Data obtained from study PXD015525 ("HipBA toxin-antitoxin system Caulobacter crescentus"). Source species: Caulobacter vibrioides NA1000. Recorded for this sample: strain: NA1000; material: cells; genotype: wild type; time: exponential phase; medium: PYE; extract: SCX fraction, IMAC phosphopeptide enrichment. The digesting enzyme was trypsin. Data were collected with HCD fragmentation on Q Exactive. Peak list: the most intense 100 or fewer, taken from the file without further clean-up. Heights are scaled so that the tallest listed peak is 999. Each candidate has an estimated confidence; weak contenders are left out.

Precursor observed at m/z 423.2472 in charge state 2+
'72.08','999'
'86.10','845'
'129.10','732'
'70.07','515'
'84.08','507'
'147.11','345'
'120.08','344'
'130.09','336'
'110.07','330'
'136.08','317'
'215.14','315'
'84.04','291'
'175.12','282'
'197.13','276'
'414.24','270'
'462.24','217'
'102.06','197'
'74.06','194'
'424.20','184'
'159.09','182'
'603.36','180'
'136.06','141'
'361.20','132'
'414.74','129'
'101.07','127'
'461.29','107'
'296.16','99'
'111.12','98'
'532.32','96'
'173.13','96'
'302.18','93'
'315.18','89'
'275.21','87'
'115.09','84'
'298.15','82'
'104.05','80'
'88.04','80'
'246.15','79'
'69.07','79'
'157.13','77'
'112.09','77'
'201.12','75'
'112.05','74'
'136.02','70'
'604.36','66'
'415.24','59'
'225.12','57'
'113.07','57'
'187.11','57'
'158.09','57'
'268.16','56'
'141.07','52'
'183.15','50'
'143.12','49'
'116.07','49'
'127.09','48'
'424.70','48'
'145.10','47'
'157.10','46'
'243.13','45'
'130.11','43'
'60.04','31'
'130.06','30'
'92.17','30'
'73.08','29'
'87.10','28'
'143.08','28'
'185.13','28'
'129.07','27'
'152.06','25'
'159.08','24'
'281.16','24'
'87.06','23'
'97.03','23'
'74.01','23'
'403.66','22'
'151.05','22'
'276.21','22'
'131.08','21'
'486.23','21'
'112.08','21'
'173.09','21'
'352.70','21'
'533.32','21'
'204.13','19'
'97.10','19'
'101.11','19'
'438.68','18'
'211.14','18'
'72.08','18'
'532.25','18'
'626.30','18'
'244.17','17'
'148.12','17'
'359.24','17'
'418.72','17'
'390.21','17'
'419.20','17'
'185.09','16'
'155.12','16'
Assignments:
147.11,y(1)
275.21,y(2)
461.29,y(3)
532.32,y(4)
603.36,y(5)
302.18,y(5)^2
243.13,b(2)
129.10,y(1)-18
130.09,y(1)-17
225.12,b(2)-18
296.16,b(3)-18
102.06,a(1)
215.14,a(2)
414.24,precursor-18^2
84.04,imm. E-18
84.08,imm. K-17
86.10,imm. L/I
101.11,imm. K
159.09,imm. W
87.10,imm. L/I M+1
130.11,y(1)-18 M+1
148.12,y(1) M+1
276.21,y(2) M+1
414.74,precursor-18^2 M+1
415.24,precursor-18^2 M+2
533.32,y(4) M+1
604.36,y(5) M+1
Assignment: ELAAWKK
How sure: high, 98%
Alternatives: -
Formula: C40H64N10O10; Precursor mass error: -1.0 ppm; Share of listed intensity explained: 44%; From protein: Old yellow enzyme (OYE)-family NADH:flavin oxidoreductase (CCNA_02213, A0A0H3C8H7); Taxon: Caulobacter vibrioides; Observed mass: 844.480 Da; Residues the ladder does not order: E1-L2